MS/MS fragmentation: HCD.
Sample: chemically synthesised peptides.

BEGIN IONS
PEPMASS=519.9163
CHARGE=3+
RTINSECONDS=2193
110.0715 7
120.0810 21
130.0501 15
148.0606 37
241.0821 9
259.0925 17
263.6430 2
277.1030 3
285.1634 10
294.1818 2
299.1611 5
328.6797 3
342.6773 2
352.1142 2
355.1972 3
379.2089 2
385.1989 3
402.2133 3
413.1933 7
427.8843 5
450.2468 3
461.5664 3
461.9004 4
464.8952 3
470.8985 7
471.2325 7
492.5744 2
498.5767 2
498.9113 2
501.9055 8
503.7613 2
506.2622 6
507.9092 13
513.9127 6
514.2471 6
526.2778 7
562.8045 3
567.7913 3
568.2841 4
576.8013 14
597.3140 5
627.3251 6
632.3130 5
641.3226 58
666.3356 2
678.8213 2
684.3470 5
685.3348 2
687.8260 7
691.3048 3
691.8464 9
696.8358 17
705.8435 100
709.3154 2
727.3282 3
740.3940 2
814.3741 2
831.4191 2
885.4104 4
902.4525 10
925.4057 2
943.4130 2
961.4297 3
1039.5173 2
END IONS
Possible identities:
  FGAHLASFAHIEEE | 0.99
Calculated mass: 1556.7260 Da | Cleavages seen: 10 of 13 | Order not shown by the fragments: F1-H4
Fragment matches: 705.8435 (b13(2+)); 641.3226 (b12(2+)); 148.0606 (y1); 120.0810 (Imm-F); 696.8358 (b13-18(2+)); 259.0925 (y2-18); 130.0501 (y1-18); 576.8013 (b11(2+)); 902.4525 (b9); 526.2778 (b5); 110.0715 (Imm-H); 413.1933 (b4); 514.2471 (precursor-18(3+)+i); 513.9127 (precursor-18(3+)); 597.3140 (b6); 684.3470 (b7); 632.3130 (b12-18(2+)); 299.1611 (b6(2+)); 277.1030 (y2); 961.4297 (y8); 567.7913 (b11-18(2+)); 727.3282 (y6); 385.1989 (a4); 263.6430 (b5(2+)); 1039.5173 (b10); 709.3154 (y6-18); 342.6773 (b7(2+)); 943.4130 (y8-18); 379.2089 (internal GAHL); 666.3356 (b7-18); 831.4191 (b8)